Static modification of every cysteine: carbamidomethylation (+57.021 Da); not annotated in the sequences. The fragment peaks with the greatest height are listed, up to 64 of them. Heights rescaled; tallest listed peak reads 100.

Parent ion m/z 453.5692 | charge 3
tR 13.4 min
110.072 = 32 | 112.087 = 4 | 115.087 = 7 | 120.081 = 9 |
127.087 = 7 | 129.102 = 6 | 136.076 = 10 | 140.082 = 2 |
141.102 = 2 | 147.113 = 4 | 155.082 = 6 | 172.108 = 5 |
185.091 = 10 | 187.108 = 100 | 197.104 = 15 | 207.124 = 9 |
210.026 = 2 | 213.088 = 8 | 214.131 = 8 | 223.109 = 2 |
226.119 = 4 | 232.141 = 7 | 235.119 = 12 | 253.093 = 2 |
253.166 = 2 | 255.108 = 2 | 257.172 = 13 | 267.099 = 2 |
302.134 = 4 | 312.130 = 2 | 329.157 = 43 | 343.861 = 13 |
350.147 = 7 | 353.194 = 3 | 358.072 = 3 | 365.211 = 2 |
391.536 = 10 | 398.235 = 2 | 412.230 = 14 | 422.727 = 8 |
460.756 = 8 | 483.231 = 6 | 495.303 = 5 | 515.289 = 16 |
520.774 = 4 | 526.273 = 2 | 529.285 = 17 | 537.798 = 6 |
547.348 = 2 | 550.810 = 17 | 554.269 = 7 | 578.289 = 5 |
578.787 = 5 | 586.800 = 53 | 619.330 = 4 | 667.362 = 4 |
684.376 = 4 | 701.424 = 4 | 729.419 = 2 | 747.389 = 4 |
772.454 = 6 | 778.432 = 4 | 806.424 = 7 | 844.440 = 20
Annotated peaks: -
Best hit: unassigned
Precursor neutral mass: 1357.686 Da

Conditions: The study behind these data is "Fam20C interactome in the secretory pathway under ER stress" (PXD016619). Sample from Homo sapiens. Sample details: strain: HepG2; material: cells; genotype: FLAG-tagged Fam20C overexpression; extract: anti-FLAG immunoprecipitation, in-gel digest. Protein cleavage by trypsin. Instrument and fragmentation method: Q Exactive, HCD.